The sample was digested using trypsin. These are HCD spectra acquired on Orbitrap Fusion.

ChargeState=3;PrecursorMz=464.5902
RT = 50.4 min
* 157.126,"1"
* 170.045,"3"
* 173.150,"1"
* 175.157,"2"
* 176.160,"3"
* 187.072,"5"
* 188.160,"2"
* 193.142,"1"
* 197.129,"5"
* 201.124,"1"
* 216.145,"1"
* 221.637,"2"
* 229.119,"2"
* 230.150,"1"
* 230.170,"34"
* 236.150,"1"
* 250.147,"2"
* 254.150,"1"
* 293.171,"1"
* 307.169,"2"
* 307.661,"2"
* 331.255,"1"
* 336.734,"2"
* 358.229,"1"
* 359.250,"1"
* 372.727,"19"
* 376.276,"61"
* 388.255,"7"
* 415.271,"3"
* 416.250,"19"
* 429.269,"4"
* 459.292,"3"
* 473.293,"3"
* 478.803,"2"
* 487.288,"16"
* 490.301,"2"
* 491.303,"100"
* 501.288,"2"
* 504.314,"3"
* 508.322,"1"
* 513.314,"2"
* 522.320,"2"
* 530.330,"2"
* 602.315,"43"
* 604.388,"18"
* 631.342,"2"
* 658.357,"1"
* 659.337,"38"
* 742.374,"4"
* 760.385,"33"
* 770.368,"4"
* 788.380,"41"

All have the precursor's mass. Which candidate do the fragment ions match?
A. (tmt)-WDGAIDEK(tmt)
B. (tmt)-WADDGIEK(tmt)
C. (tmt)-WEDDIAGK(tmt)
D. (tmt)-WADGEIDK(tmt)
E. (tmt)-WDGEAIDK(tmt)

The peptide is (tmt)-WADGEIDK(tmt) (D).

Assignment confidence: confident, 99%
Peaks accounted for: 187.072: int. AD | 201.124: int. ID-CO | 229.119: int. ID | 230.170: intact tag | 359.250: y1-NH3 | 376.276: y1 | 388.255: a1 | 416.250: b1 | 459.292: a2 | 473.293: y2-H2O | 487.288: b2 | 491.303: y2 | 602.315: b3 | 604.388: y3 | 631.342: a4 | 659.337: b4 | 760.385: a5 | 770.368: b5-H2O | 788.380: b5